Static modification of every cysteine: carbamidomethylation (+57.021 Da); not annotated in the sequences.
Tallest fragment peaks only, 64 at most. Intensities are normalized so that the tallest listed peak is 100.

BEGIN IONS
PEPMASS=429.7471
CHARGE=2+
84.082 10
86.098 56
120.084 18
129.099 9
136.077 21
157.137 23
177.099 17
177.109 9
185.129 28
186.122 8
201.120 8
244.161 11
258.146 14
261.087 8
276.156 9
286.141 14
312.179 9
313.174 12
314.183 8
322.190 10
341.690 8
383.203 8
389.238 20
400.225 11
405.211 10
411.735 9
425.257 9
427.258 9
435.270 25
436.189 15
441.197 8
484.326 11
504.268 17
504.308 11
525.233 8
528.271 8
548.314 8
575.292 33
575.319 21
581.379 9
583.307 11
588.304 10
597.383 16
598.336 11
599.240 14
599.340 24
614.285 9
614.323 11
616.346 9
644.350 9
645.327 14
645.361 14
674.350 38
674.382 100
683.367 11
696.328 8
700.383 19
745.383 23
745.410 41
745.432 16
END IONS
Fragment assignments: 84.082 [immonium K-NH3], 86.098 [immonium L/I], 157.137 [a(2)], 185.129 [b(2)], 258.146 [y(2)-H2O], 276.156 [y(2)], 286.141 [internal-VAD], 389.238 [y(3)], 504.268 [y(4)], 674.382 [y(6)], 745.410 [y(7)]
Top hit: LAVADLEK
Probability: 0.99
Close rivals: none close
Chemical formula: C38H67N9O13 | Error: -7.2 ppm | Intensity explained: 34% | Precursor neutral mass: 857.480 Da | Residues whose order the peaks leave open: V3-A4, E7-K8

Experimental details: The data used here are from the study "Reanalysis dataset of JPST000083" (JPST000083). Species: Homo sapiens. Conditions of this sample: strain: 414C2 induced pluripotent stem cell line; material: cells. Digested with trypsin. The mass spectrometer used for acquisition was TripleTOF 5600.